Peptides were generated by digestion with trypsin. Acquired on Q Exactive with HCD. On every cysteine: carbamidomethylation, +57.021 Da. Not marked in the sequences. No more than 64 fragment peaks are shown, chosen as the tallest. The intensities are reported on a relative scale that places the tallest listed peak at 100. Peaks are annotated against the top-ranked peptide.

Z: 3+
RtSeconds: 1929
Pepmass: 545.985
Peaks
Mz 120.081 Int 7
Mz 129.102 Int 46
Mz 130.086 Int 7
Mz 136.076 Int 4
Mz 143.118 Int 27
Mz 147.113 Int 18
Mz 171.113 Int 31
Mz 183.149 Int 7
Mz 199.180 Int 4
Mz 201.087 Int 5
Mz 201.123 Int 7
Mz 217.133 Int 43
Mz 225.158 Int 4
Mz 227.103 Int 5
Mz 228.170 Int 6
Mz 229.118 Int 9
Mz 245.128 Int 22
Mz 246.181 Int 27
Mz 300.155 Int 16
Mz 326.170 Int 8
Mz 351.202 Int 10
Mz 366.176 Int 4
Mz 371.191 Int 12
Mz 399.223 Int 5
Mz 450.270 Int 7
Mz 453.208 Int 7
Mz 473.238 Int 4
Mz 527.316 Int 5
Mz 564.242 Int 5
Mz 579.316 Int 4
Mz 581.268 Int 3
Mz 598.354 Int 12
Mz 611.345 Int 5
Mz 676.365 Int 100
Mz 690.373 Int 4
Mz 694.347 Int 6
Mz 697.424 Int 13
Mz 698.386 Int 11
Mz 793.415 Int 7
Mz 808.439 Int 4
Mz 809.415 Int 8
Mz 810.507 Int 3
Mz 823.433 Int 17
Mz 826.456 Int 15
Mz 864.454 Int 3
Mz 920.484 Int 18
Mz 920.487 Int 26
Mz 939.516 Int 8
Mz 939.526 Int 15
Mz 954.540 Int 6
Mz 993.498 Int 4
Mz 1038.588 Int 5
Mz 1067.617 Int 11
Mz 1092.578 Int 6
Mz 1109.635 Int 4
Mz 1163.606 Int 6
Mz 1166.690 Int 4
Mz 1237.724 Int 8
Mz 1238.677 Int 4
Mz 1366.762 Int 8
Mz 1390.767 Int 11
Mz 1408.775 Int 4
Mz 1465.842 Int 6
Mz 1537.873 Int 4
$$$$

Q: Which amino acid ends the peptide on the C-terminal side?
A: That is lysine (K).

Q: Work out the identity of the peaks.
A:
  147.113 y_1 +K
  246.181 y_2 +V
  611.345 y_5 +HLD
  698.386 y_6 +S
  939.526 y_8 +IQ
  1038.588 y_9 +V
  1109.635 y_10 +A
  1238.677 y_11 +E
  1408.775 y_13 +AV
  228.170 b_2 +KV
  527.316 b_5 +AVE
  598.354 b_6 +A
  697.424 b_7 +V
  810.507 b_8 +I
  1390.767 b_13
  129.102 y_1-H2O
  130.086 y_1-NH3
  808.439 y_7-H2O
  809.415 y_7-NH3
  300.155 int(AVE)
  366.176 int(HLD)
  371.191 int(AVEA)
  399.223 int(VAVE)
  453.208 int(SHLD)

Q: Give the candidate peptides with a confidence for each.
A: KVAVEAVIQSHLDVK [confident]

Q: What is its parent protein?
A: Partner and localizer of BRCA2 (PALB2, Q86YC2), residues 422 to 436.

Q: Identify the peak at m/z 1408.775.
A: m/z 1408.775 is y_13: the last 13 residues (AVEAVIQSHLDVK), charge 1+.